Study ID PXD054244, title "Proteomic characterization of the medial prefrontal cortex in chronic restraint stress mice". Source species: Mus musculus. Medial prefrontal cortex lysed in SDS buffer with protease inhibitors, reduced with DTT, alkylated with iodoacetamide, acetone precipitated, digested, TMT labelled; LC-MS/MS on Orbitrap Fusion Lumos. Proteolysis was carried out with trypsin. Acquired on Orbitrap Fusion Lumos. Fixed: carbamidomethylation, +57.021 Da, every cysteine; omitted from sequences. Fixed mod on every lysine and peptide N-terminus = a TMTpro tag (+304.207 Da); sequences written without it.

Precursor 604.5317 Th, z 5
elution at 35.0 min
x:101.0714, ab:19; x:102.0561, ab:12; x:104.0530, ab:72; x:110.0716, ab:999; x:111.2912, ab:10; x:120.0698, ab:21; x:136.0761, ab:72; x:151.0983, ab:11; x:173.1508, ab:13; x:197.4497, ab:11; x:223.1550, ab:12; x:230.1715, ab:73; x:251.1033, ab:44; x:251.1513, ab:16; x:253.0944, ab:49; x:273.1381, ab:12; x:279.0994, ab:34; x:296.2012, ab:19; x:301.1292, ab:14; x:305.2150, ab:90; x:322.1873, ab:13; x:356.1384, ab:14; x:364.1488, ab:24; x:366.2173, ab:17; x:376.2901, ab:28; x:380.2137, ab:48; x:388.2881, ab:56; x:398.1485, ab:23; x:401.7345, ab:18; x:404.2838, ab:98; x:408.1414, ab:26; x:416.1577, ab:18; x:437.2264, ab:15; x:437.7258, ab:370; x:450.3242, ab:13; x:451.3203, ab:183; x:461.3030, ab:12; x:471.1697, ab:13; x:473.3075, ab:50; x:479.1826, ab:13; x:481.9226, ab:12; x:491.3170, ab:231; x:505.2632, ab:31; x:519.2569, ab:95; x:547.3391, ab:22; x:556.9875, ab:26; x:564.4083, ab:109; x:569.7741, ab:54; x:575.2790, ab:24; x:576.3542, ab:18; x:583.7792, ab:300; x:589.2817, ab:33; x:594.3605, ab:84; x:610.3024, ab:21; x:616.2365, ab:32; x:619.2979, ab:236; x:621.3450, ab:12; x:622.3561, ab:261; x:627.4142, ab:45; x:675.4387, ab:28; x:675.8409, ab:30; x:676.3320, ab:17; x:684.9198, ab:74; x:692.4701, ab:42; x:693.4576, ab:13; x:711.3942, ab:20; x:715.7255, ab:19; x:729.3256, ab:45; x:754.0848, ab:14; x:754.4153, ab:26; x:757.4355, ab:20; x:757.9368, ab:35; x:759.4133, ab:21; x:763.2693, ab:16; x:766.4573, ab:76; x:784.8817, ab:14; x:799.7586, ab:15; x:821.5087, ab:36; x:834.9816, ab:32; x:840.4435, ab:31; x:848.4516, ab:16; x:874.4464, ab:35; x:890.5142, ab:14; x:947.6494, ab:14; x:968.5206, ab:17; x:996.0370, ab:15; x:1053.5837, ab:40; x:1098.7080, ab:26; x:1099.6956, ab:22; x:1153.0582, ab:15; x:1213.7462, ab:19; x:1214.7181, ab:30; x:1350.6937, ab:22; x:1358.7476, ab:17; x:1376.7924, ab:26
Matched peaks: [(451.32, "y1 +K"), (564.41, "y2 +L"), (692.47, "y3 +Q"), (821.51, "y4 +E"), (627.41, "y5++ +K"), (684.92, "y6++ +D"), (766.46, "y7++ +Y"), (834.98, "y8++ +H"), (556.99, "y8+++"), (715.73, "y12+++"), (754.08, "y13+++ +D"), (799.76, "y14+++ +H"), (404.28, "b1 +V"), (491.32, "b2 +S"), (622.36, "b3 +M"), (759.41, "b4 +H"), (380.21, "b4++"), (874.45, "b5 +D"), (437.73, "b5++"), (519.26, "b6++ +Y"), (583.78, "b7++ +E"), (619.30, "b8++ +A"), (1350.69, "b9 +L"), (675.84, "b9++"), (589.28, "b12+++ +HYD"), (675.44, "y3-NH3"), (757.44, "y7-H2O++"), (757.94, "y7-NH3++"), (473.31, "b2-H2O"), (610.30, "b8-H2O++"), (376.29, "a1"), (594.36, "a3"), (223.16, "int(LH-CO)"), (251.10, "int(DY-CO)"), (251.15, "int(LH)"), (253.09, "int(HD)"), (273.14, "int(HY-CO)"), (279.10, "int(DY)"), (301.13, "int(HY)"), (322.19, "int(ALH)"), (356.14, "int(SMH)"), (364.15, "int(YEA)"), (408.14, "int(DYE)"), (416.16, "int(HDY)"), (471.17, "int(SMHD)"), (479.18, "int(DYEA)"), (840.44, "int(YDKE)"), (101.07, "imm Q"), (102.06, "imm E"), (104.05, "imm M"), (110.07, "imm H"), (136.08, "imm Y"), (305.22, "cleaved tag"), (754.42, "y13+++ isotope")]
Suggested sequence: VSMHDYEALHYDKEQLK (0.99)
PTMs: only the fixed ones
Precursor mass error: +3.9 ppm
Share of listed intensity explained: 83%
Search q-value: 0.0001
Source protein: Diacylglycerol kinase zeta (Dgkz, Q80UP3)
Protein positions: 652-668
Precursor neutral mass: 3017.622 Da